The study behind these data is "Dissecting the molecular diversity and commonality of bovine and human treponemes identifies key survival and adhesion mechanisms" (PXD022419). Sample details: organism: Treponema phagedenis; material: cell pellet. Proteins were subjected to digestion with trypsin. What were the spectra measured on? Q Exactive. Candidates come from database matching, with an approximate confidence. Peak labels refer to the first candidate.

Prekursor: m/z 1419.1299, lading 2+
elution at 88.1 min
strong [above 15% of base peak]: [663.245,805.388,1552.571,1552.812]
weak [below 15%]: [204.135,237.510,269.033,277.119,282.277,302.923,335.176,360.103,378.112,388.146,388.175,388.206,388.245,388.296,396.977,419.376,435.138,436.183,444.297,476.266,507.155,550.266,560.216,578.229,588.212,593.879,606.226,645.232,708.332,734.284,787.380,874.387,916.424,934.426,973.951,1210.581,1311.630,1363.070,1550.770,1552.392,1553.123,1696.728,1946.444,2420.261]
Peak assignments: y2 (204.135) | y3 (335.176) | y5 (550.266) | y7 (708.332) | y8 (805.388) | y9 (934.426) | y11 (1210.581) | y12 (1311.630) | b3 (378.112) | b4 (507.155) | b5 (606.226) | b6 (663.245) | b7 (734.284) | y8-H2O (787.380) | y9-H2O (916.424) | b3-H2O (360.103) | b5-H2O (588.212) | b6-H2O (645.232) | a5 (578.229) | int(FE) (277.119)
Leading candidate: C[Pyro-carbamidomethyl]SFEVGAYDLGMNVTYLEPGTSQMGK
Estimated confidence: 70%
Measured neutral mass: 2836.245 Da